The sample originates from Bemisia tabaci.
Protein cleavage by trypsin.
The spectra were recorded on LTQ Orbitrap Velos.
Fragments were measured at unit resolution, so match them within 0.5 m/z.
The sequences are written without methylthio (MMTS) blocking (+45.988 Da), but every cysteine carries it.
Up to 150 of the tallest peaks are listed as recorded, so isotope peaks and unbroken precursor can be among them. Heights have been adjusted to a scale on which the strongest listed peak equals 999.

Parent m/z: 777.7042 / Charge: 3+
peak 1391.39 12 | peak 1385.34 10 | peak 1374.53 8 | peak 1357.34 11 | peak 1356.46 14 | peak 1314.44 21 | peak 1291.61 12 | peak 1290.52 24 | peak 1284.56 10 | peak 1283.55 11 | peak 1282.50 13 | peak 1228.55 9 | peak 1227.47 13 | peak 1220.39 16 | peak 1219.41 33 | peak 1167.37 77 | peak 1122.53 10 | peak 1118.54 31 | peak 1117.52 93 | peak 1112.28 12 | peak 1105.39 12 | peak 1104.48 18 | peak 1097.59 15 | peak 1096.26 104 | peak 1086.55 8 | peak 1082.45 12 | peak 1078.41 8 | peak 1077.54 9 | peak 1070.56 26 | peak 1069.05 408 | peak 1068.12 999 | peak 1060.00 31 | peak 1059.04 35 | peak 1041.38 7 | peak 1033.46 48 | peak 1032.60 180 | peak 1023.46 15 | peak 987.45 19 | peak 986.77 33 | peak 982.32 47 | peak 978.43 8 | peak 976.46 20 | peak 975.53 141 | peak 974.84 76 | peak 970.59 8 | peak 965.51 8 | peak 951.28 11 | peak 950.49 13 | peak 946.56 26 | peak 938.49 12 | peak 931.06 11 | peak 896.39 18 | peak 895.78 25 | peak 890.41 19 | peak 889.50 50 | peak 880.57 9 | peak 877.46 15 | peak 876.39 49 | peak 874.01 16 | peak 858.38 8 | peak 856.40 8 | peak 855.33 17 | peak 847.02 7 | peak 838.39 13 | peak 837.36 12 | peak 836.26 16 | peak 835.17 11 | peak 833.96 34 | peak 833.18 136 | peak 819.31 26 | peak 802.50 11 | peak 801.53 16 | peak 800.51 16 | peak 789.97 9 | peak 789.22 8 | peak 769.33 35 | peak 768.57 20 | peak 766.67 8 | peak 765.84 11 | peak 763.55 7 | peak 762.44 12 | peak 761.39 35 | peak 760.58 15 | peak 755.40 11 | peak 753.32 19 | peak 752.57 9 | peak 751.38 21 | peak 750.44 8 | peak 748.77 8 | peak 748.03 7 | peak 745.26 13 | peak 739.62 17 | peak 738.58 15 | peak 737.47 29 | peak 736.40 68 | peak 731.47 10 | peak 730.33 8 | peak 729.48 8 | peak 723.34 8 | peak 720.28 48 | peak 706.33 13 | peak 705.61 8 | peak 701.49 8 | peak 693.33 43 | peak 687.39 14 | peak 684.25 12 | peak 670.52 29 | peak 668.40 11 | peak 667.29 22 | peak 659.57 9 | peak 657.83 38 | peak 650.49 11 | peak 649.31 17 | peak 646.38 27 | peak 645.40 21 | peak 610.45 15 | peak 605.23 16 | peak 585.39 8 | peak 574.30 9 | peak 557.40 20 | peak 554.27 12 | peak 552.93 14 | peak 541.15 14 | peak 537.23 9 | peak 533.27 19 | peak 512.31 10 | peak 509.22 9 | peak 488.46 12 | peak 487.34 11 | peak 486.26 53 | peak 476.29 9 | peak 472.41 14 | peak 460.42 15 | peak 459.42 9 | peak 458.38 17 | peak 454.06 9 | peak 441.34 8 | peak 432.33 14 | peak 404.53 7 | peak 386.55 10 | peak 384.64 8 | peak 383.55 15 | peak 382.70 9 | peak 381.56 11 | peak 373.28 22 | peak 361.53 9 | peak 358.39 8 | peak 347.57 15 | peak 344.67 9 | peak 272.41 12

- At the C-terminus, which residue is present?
  K (lysine).

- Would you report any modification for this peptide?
  No, none to report.

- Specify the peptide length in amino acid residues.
  It has 21 residues.

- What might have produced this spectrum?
  PVADGNITSWADEVDDIEEKK (firm, 99%)

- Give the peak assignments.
  y_5 646.38, y_6 761.39, y_7 876.39, y_8 975.53, y_10 1219.41, y_11 1290.52, y_14^2 833.18, y_15^2 889.50, y_16^2 946.56, y_17^2 974.84, y_18^2 1032.60, y_19^2 1068.12, y_20^2 1117.52, b_7 667.29, y_19-H2O^2 1059.04, b_8-NH3 751.38, b_7 M+1 668.40, b_8-NH3 M+1 752.57, y_6 M+1 762.44, y_7 M+1 877.46, y_8 M+1 976.46, y_10 M+1 1220.39, y_11 M+1 1291.61

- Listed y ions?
  y5, y6, y7, y8, y10, y11, y14, y15, y16, y17, y18, y19 and y20.

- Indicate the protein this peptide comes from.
  Eukaryotic translation initiation factor 3 subunit G (BEMITA_LOCUS10083, A0A9P0F4C5), residues 2 to 22.

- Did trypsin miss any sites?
  1 altogether: after K20.

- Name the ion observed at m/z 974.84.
  The m/z 974.84 peak is y_17^2, meaning the last 17 residues (GNITSWADEVDDIEEKK), charge 2+.